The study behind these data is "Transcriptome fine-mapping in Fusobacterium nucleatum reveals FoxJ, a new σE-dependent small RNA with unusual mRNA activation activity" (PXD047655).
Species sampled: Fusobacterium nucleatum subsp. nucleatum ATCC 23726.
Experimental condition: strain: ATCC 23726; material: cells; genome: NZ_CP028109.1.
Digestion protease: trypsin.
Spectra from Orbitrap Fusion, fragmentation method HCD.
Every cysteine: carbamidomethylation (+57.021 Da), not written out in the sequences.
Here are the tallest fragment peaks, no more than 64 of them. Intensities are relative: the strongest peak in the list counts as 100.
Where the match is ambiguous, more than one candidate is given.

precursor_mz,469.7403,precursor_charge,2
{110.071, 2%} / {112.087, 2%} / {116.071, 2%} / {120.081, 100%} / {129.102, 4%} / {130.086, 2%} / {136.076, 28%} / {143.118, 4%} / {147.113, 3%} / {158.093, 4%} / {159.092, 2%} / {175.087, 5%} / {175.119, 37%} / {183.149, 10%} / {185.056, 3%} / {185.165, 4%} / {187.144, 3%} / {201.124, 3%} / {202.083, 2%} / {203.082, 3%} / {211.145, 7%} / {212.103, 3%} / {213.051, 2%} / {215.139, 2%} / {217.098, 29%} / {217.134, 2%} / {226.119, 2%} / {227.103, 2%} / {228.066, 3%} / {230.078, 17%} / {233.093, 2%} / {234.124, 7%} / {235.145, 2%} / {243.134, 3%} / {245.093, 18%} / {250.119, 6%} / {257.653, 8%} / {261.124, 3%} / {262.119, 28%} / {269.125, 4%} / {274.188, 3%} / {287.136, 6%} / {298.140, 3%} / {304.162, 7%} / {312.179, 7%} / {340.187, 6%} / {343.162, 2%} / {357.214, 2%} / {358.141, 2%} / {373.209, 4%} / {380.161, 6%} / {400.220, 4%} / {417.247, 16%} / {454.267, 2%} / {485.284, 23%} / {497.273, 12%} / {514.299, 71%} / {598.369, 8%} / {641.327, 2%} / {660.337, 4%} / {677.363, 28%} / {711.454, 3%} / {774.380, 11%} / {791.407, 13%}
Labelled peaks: 175.12 -> y1 +R, 304.16 -> y2 +E, 417.25 -> y3 +L, 514.30 -> y4 +P, 257.65 -> y4 2+, 677.36 -> y5 +Y, 791.41 -> y6 +N, 262.12 -> b2 +FN, 158.09 -> y1-NH3, 287.14 -> y2-NH3, 400.22 -> y3-NH3, 497.27 -> y4-NH3, 660.34 -> y5-NH3, 774.38 -> y6-NH3, 245.09 -> b2-NH3, 234.12 -> a2, 183.15 -> int. PL-CO, 211.15 -> int. PL, 215.14 -> int. LE-CO, 243.13 -> int. LE, 261.12 -> int. YP, 340.19 -> int. PLE, 112.09 -> imm R-NH3, 120.08 -> imm F, 136.08 -> imm Y
Proposed sequence: FNYPLER (very strong, 99%)
PTMs: none
Precursor mass error: +0.3 ppm
Backbone bonds with an ion: 6 of 6
From protein: YheO-like protein (HMPREF0397_1801, D5RF16)
Residues: 174-180